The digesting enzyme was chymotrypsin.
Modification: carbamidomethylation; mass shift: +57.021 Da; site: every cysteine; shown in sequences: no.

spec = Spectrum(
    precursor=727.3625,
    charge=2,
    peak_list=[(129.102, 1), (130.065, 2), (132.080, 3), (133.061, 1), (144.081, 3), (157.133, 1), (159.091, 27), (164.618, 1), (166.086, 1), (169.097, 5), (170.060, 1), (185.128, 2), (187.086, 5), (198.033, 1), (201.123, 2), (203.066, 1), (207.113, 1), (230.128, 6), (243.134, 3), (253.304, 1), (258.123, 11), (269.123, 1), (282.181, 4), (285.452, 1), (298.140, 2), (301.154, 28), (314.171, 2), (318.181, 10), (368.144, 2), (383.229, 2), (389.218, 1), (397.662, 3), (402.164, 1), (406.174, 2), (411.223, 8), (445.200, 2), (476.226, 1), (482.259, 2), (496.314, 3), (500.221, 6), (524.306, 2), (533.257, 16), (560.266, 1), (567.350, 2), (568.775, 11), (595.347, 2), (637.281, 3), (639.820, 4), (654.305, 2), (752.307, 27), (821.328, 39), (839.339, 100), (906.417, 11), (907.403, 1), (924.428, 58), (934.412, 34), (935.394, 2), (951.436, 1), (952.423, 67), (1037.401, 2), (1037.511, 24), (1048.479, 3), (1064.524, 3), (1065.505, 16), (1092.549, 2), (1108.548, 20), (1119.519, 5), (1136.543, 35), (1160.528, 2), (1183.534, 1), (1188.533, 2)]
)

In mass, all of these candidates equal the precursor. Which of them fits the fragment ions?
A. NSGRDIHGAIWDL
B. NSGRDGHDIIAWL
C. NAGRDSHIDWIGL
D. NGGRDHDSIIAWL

The answer is D, NGGRDHDSIIAWL.

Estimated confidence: firm, 99%
Ion assignments:
internal IA-CO: 157.133
Imm-W: 159.091
internal IA: 185.128
internal SI: 201.123
internal DS: 203.066
internal AW-CO: 230.128
internal AW: 258.123
y2: 318.181
b7-NH3^2: 368.144
y3: 389.218
b5: 500.221
b10^2: 533.257
b11-NH3^2: 560.266
b11^2: 568.775
b6: 637.281
b7: 752.307
b8-H2O: 821.328
b8: 839.339
a9: 924.428
b9-H2O: 934.412
b9-NH3: 935.394
b9: 952.423
a10: 1037.511
b10-NH3: 1048.479
b10: 1065.505
a11: 1108.548
b11-NH3: 1119.519
b11: 1136.543